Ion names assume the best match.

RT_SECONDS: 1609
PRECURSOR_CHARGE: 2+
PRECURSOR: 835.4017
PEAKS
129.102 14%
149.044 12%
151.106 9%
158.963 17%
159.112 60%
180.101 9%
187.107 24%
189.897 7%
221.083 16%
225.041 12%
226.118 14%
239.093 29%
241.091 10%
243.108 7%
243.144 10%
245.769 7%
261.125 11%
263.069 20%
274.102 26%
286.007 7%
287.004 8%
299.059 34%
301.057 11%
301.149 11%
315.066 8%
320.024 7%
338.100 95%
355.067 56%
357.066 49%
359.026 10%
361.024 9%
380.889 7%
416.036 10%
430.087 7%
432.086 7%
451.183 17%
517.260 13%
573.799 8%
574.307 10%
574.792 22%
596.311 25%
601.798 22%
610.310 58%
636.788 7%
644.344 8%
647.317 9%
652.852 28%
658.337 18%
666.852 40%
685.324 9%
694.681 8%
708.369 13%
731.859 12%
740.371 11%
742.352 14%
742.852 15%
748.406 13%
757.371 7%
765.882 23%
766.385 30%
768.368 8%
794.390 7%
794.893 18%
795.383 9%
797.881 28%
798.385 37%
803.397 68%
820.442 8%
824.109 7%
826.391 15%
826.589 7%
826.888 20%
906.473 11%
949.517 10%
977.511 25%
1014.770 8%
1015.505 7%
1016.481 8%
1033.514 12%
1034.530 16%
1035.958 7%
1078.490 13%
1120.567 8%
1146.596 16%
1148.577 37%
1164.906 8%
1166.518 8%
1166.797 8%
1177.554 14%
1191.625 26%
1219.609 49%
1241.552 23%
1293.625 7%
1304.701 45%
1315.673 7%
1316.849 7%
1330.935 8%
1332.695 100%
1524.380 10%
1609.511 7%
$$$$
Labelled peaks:
338.100 y3
451.183 y4
1078.490 y11
1241.552 y12
685.324 y13^2+
742.352 y14^2+
187.107 b2
301.149 b3
748.406 b6
906.473 b8
977.511 b9
1034.530 b10
1148.577 b11
574.792 b11^2+
1219.609 b12
610.310 b12^2+
1332.695 b13
666.852 b13^2+
740.371 b14^2+
797.881 b15^2+
274.102 y3-CH4SO
1177.554 y12-CH4SO
601.798 b12-NH3^2+
1315.673 b13-NH3
658.337 b13-NH3^2+
731.859 b14-NH3^2+
159.112 a2
949.517 a9
1120.567 a11
1191.625 a12
1304.701 a13
803.397 prec-CH4SO^2+
826.391 prec-H2O^2+
826.888 prec-NH3^2+
243.108 internal AGN
243.144 internal NK
261.125 internal LM[+15.9949]
263.069 internal M[+15.9949]D
742.852 y14^2+ iso1
798.385 b15^2+ iso1
Sequence: SVNKYRGTAGNALM[+15.9949]DG
Confidence: high
Matched intensity: 59%
Bond coverage: 13 of 15
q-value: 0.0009
Protein match: Fibrinogen beta chain (FGB, P02675)
Organism: Homo sapiens

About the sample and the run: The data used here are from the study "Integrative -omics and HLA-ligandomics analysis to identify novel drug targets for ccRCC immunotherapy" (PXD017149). The specimen is from Homo sapiens. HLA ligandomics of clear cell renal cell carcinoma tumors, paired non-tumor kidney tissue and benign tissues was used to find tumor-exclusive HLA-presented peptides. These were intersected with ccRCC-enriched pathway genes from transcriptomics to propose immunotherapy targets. Sample details: material: tumor tissue; clinical group: clear cell renal cell carcinoma; extract: HLA class II peptides (Tü39 and L243 immunoprecipitation). Undigested sample; no protease applied. Precursors were fragmented using HCD; instrument: LTQ Orbitrap.